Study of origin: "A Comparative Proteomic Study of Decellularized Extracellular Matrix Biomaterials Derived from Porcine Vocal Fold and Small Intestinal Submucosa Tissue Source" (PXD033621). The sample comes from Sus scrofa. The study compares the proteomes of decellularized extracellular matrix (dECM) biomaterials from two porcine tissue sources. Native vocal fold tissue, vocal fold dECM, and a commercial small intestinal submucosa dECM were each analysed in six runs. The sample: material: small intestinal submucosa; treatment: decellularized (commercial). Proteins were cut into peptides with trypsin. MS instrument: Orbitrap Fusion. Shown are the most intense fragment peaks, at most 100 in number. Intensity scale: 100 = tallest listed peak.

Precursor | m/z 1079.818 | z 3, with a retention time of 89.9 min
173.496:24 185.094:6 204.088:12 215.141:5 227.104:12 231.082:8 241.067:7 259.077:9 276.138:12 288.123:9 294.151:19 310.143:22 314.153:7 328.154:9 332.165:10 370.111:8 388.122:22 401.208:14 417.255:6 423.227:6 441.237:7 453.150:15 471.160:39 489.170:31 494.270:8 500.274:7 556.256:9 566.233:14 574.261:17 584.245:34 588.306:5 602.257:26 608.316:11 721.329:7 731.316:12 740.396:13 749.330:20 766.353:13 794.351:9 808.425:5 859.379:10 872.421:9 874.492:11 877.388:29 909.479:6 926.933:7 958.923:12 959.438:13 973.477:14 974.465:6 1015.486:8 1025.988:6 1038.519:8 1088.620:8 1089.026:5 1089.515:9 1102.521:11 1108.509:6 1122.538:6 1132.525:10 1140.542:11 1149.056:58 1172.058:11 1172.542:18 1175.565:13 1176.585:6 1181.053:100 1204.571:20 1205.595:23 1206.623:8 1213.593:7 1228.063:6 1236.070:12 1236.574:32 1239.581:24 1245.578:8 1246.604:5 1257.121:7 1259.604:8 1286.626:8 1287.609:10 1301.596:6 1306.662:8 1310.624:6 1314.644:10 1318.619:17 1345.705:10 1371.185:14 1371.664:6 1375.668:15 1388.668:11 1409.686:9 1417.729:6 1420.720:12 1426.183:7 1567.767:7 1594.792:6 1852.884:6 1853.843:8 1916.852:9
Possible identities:
  C[Carboxymethyl]PETLFQPSFIGM[Dioxidation]ESAGIHETTYNSIM[Oxidation]K, probability 0.85
  another sequence or form, probability 0.15
Mods: carboxymethylation on C1, dioxidation on M13 and oxidation on M27; Elemental formula: C140H213N33O49S3; Theoretical neutral mass: 3236.4352 Da; Share of listed intensity explained: 62%; Bond coverage: 17 of 27; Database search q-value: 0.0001; Neutral mass: 3236.432 Da
Ions assigned: 185.09 (int PS); 215.14 (int TL); 227.10 (int PE); 231.08 (a2); 241.07 (b2-H2O); 259.08 (b2); 276.14 (y2-H2O); 288.12 (int ESA); 294.15 (y2); 310.14 (int PET-H2O); 314.15 (int PSF-H2O); 328.15 (int PET); 332.17 (int PSF); 370.11 (b3-H2O); 388.12 (b3); 441.24 (int PETL); 471.16 (b4-H2O); 489.17 (b4); 494.27 (y4); 574.26 (a5); 584.25 (b5-H2O); 588.31 (int PETLF); 602.26 (b5); 608.32 (y5); 721.33 (a6); 731.32 (b6-H2O); 749.33 (b6); 808.43 (y7-CH4SO); 859.38 (b7-H2O); 872.42 (y7); 877.39 (b7); 909.48 (y8-CH4SO); 926.93 (y17-CH4SO^2); 958.92 (y17^2); 973.48 (y8); 1038.52 (y9-CH4SO); 1102.52 (y9); 1132.53 (y20^2); 1149.06 (y21-CH4SO^2); 1172.06 (y21-H2O^2); 1172.54 (y21-NH3^2); 1181.05 (y21^2); 1236.07 (y22-H2O^2); 1236.57 (y22-NH3^2); 1239.58 (y10); 1286.63 (y23-CH4SO^2); 1318.62 (y23^2); 1409.69 (y12); 1567.77 (y14); 1916.85 (y17)